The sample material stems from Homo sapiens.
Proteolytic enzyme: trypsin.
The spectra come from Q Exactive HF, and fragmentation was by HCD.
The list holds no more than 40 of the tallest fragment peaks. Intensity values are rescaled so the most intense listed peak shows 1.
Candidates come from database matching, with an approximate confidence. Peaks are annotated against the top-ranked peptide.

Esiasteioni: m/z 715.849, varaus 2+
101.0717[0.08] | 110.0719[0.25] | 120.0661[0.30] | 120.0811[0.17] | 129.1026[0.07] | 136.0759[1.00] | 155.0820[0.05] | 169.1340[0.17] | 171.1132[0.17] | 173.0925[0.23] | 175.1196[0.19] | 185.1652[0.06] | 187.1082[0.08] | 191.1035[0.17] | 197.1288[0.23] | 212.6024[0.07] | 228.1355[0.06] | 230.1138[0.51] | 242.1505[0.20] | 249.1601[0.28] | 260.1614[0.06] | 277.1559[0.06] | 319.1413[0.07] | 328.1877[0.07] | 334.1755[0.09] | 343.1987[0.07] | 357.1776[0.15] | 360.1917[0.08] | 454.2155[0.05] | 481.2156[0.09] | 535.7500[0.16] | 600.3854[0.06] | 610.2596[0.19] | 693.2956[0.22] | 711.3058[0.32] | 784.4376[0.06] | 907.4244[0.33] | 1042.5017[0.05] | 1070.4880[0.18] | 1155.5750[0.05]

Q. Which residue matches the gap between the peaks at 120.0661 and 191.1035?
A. It works out to 71.0374, which fits alanine (A) (residue mass 71.0371).

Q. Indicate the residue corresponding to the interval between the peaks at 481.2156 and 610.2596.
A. A gap of 129.0440 fits glutamate (E), residue mass 129.0426.

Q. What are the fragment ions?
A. 101.0717 = imm. Q | 110.0719 = imm. H | 120.0661 = y1 | 136.0759 = imm. Y | 169.1340 = int(PV-CO) | 171.1132 = int(LG) | 173.0925 = y2-H2O | 191.1035 = y2 | 197.1288 = int(PV) | 230.1138 = y3-H2O | 242.1505 = int(LGA) | 249.1601 = int(YL-CO) | 277.1559 = int(YL) | 334.1755 = int(YLG) | 343.1987 = y4-H2O | 360.1917 = int(PVY) | 454.2155 = b8^2 | 481.2156 = b4 | 535.7500 = b9^2 | 610.2596 = b5 | 693.2956 = b6-H2O | 711.3058 = b6 | 907.4244 = b8 | 1042.5017 = a9 | 1070.4880 = b9

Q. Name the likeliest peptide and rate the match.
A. SQHQETPVYLGAT
Confidence: confident